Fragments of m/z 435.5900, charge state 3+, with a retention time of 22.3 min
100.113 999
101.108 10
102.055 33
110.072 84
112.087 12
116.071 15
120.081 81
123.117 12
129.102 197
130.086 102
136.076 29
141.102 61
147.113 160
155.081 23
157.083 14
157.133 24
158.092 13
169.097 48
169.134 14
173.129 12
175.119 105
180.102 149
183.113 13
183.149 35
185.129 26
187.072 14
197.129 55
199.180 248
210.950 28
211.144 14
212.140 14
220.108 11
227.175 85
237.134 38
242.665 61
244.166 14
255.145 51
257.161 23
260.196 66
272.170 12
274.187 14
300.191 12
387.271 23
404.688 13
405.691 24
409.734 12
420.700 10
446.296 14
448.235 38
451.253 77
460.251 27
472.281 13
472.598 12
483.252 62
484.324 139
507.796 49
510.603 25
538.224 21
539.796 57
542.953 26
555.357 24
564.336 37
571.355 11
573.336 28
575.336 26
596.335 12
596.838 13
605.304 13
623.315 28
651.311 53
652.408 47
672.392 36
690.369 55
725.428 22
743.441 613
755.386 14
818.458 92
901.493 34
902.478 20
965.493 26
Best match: ILLM[Oxidation]KDESVLK [99%]
Modifications: oxidation on M4; Error: +4.6 ppm; Backbone bonds with an ion: 9 of 10; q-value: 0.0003; Precursor neutral mass: 1303.748 Da
Marked peaks:
imm. K	101.108
imm. E	102.055
y1-H2O	129.102
y1-NH3	130.086
y1	147.113
a2	199.180
b2	227.175
y2	260.196
int. SVL	300.191
y7^2	409.734
y4	446.296
y8-CH4SO^2	451.253
y8^2	483.252
y9-CH4SO^2	507.796
y9^2	539.796
y10-CH4SO^2	564.336
y5	575.336
y10^2	596.335
y10^2 13C	596.838
y6	690.369
y7	818.458
y8-CH4SO	901.493
y8	965.493

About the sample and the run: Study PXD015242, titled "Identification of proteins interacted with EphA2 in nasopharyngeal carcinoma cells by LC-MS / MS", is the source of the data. The sample comes from Homo sapiens. Recorded for this sample: strain: 5-8F nasopharyngeal carcinoma cell line; material: cell lysate; health: nasopharyngeal carcinoma; extract: anti-EphA2 co-immunoprecipitate, SDS-PAGE in-gel tryptic digest. Digestion of the proteins employed trypsin. Recorded with HCD fragmentation (instrument: Q Exactive).